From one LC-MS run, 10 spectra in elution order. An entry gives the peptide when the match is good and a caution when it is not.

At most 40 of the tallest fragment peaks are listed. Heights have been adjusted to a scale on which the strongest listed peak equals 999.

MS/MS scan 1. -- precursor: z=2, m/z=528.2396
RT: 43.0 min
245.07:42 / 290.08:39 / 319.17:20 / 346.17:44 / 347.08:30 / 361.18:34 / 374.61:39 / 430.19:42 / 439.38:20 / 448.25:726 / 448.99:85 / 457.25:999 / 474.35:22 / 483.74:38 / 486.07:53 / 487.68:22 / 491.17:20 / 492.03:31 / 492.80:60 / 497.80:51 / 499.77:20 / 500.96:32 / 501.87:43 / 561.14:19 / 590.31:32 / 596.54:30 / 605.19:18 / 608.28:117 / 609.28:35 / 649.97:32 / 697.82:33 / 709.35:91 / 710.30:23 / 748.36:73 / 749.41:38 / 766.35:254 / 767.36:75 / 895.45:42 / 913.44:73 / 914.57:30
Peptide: AAFGTC[Carbamidomethyl]SWR [secure, 99%]
PTMs: carbamidomethylation on C6; Molecular formula: C46H66N14O13S; Share of listed intensity explained: 75%
Ions assigned: 361.18 = y_2; 709.35 = y_5; 766.35 = y_6; 913.44 = y_7; 457.25 = y_7^2; 492.80 = y_8^2; 290.08 = b_3; 748.36 = y_6-18; 895.45 = y_7-18; 448.25 = y_3 or b_5; 608.28 = y_4 or b_6; 710.30 = y_5 M+1; 767.36 = y_6 M+1; 914.57 = y_7 M+1

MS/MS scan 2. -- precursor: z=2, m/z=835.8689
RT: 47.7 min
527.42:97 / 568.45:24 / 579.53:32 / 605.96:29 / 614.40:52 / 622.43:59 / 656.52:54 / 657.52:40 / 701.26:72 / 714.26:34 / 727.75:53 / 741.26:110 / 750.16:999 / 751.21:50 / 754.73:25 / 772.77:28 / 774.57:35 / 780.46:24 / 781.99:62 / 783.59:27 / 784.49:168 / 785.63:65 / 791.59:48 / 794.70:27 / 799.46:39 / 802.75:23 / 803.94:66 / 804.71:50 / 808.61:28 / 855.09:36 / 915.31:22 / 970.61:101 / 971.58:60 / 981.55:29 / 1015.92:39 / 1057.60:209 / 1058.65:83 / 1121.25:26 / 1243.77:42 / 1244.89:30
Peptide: GDPSAWSWGAEAH[Carbamidomethyl]SR [uncertain, 60%] / GDPSAWSWGAE[Carbamidomethyl]AHSR [outside chance, 10%]
Ions assigned for the leading candidate: 527.42 = y_4; 656.52 = y_5; 784.49 = y_7; 970.61 = y_8; 1057.60 = y_9; 1243.77 = y_10; 622.43 = y_10^2; 750.16 = y_13^2; 614.40 = b_6; 741.26 = y_13-18^2; 785.63 = y_7 M+1; 971.58 = y_8 M+1; 1058.65 = y_9 M+1; 1244.89 = y_10 M+1

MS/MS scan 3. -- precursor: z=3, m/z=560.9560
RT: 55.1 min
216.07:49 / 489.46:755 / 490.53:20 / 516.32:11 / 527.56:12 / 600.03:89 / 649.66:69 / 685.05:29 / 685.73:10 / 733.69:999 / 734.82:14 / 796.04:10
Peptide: TNPAVIPIEC[Propionamide]HYPR [outside chance, 35%]
Ions assigned: 600.03 = y_9^2; 649.66 = y_10^2; 685.05 = y_11^2; 733.69 = y_12^2; 489.46 = y_12^3; 216.07 = b_2

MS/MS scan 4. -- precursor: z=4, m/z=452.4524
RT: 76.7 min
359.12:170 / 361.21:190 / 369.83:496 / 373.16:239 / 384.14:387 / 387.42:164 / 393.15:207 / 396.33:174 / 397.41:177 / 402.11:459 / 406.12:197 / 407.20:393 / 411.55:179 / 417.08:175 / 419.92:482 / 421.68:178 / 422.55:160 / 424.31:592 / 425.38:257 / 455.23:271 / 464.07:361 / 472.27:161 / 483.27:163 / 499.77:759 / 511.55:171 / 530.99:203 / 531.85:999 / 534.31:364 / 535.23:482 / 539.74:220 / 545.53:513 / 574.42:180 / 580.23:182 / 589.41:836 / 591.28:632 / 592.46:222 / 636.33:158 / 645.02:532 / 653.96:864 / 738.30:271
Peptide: unknown

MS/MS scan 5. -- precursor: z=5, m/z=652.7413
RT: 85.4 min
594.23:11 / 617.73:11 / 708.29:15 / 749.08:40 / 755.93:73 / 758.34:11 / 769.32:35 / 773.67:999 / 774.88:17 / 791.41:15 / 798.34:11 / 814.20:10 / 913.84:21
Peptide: unidentified

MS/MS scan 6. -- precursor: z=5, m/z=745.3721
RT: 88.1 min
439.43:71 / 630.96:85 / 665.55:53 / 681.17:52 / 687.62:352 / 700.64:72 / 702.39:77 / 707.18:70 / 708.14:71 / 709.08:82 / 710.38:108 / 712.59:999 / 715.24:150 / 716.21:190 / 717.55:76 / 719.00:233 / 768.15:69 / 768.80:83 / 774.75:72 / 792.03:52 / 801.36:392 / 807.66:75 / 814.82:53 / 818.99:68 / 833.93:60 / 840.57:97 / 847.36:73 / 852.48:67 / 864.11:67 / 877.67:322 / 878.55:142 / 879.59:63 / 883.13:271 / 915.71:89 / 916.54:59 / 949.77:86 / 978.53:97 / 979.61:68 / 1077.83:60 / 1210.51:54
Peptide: no peptide assigned

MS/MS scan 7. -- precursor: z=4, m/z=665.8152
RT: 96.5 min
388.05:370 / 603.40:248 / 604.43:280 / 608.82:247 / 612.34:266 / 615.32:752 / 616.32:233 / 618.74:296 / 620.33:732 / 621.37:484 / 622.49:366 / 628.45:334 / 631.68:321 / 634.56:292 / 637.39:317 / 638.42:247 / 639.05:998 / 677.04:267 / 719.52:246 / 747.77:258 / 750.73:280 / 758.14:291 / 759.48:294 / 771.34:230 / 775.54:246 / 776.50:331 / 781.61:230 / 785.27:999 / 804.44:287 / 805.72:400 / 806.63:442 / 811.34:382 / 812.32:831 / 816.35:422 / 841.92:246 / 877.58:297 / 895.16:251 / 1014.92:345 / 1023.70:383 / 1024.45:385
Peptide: NLC[Carbamidomethyl]NIPC[Carbamidomethyl]SALLSSDITASVNC[Carbamidomethyl]AKK with an aluminium ion in place of three protons (+23.958 Da); the site is not settled [uncertain, 40%]
Ions assigned: 620.33 = y_5; 719.52 = y_6; 806.63 = y_7; 877.58 = y_8; 759.48 = y_14^2; 816.35 = y_15^2; 895.16 = y_17^2; 1023.70 = y_19^2; 388.05 = b_3; 615.32 = b_5; 785.27 = b_14^2; 841.92 = b_15^2; 603.40 = y_5-17; 776.50 = b_14-18^2; 616.32 = b_5 M+1

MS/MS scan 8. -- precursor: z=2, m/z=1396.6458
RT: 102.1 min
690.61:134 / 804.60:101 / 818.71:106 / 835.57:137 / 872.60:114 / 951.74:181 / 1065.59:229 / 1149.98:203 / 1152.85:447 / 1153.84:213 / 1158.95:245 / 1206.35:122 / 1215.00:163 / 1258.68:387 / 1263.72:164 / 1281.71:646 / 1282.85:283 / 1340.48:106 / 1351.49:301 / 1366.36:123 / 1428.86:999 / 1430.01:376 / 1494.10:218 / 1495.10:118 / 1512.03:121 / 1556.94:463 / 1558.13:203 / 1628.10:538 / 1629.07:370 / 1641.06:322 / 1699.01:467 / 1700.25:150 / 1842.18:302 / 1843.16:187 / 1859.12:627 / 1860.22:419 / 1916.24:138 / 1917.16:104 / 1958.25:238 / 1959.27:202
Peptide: [Carbamidomethyl]-GYSLGNWVC[Carbamidomethyl]AAKFESNFNTQATNR [uncertain, 50%]
Ions assigned: 690.61 = y_6; 804.60 = y_7; 951.74 = y_8; 1065.59 = y_9; 1152.85 = y_10; 1281.71 = y_11; 1428.86 = y_12; 1556.94 = y_13; 1628.10 = y_14; 1699.01 = y_15; 1859.12 = y_16; 1958.25 = y_17; 1215.00 = y_21^2; 835.57 = b_7; 1512.03 = b_13; 1641.06 = b_14; 1842.18 = b_16; 1263.72 = y_11-18; 818.71 = b_7-17; 1494.10 = b_13-18; 1153.84 = y_10 M+1; 1282.85 = y_11 M+1; 1430.01 = y_12 M+1; 1495.10 = b_13-18 M+1; 1558.13 = y_13 M+1; 1629.07 = y_14 M+1; 1843.16 = b_16 M+1; 1860.22 = y_16 M+1; 1959.27 = y_17 M+1

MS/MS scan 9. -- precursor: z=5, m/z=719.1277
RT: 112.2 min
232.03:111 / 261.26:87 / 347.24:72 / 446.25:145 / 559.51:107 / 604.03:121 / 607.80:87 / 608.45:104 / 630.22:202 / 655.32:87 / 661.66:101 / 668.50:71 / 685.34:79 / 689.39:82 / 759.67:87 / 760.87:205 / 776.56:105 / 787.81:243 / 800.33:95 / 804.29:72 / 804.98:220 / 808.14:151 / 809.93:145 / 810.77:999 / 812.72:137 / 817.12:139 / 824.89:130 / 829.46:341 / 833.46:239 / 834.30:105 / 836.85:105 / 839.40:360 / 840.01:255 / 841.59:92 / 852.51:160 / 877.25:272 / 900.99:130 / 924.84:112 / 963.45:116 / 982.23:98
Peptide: LFVDSC[Carbamidomethyl]VAALSPDGDSSPHYAIIDFNGC[Carbamidomethyl]LVDGR with an aluminium ion in place of three protons (+23.958 Da); the site is not settled [uncertain, 40%]
Ions assigned: 232.03 = y_2; 347.24 = y_3; 446.25 = y_4; 559.51 = y_5; 776.56 = y_7; 810.77 = y_22^3; 839.40 = y_23^3; 877.25 = y_24^3; 900.99 = y_25^3; 261.26 = b_2; 963.45 = b_9; 829.46 = b_16^2; 668.50 = y_18-18^3

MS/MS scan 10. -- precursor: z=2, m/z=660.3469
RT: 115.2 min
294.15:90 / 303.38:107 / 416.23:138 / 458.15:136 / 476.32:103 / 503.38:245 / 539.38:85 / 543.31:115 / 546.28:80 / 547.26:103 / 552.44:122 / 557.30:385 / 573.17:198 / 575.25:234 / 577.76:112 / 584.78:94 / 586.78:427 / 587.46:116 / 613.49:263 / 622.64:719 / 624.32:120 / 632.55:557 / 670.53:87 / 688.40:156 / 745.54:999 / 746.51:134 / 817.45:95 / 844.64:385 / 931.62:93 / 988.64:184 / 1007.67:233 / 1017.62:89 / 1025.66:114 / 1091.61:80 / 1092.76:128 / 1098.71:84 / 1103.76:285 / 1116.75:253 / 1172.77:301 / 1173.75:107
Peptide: CLDGSVIESLVGK [secure, 99%]
PTMs: none; Molecular formula: C56H98N14O20S; Share of listed intensity explained: 58%; Protein match: Vitelline membrane outer layer protein 1 (VMO1, P41366); Position in protein: 77-89; Protein's organism: Gallus gallus
Ions assigned: 303.38 = y_3; 416.23 = y_4; 503.38 = y_5; 632.55 = y_6; 745.54 = y_7; 844.64 = y_8; 931.62 = y_9; 988.64 = y_10; 1103.76 = y_11; 552.44 = y_11^2; 476.32 = b_5; 575.25 = b_6; 688.40 = b_7; 817.45 = b_8; 1017.62 = b_10; 1116.75 = b_11; 458.15 = b_5-18; 557.30 = b_6-18; 670.53 = b_7-18; 1098.71 = b_11-18; 746.51 = y_7 M+1

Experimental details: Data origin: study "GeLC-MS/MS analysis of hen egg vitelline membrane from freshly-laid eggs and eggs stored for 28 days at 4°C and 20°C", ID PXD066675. Sample source (organism): Gallus gallus. Recorded for this sample: strain: Lohmann Tradition laying hens; material: egg vitelline membrane; time: 0 days (freshly laid); treatment: none (freshly laid). Proteolysis: trypsin. Acquired on LTQ Orbitrap Velos. MS2 resolution: low (0.5 m/z tolerance).